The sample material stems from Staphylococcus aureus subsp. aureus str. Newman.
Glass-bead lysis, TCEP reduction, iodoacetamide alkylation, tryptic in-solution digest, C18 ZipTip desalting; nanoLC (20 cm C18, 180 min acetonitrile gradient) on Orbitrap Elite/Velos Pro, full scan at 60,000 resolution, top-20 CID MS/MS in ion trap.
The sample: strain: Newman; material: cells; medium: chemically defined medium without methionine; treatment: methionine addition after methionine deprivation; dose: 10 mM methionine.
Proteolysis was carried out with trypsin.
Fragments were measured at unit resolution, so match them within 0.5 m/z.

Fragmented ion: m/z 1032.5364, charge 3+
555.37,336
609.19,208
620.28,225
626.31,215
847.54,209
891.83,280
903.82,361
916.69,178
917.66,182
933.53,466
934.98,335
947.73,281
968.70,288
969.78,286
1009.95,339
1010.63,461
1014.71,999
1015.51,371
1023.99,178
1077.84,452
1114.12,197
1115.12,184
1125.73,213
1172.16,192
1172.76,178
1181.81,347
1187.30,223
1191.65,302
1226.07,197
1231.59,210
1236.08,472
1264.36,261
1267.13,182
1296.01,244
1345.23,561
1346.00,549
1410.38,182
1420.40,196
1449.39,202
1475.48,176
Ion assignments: 555.37 is b5; 626.31 is b6; 847.54 is y7; 947.73 is b9-NH3; 968.70 is b18(2+); 1009.95 is y18(2+); 1077.84 is b10; 1172.76 is b22-H2O(2+); 1181.81 is b22(2+); 1187.30 is y21(2+); 1236.08 is y22(2+); 1296.01 is b24(2+); 1345.23 is b25(2+); 1475.48 is b27(2+)
ID: [+57.0215]-LQANAAPIQLPIGAEDEFEAIIDLVEMK
Chance of being right: 0.40
Competing matches: another sequence or form 0.60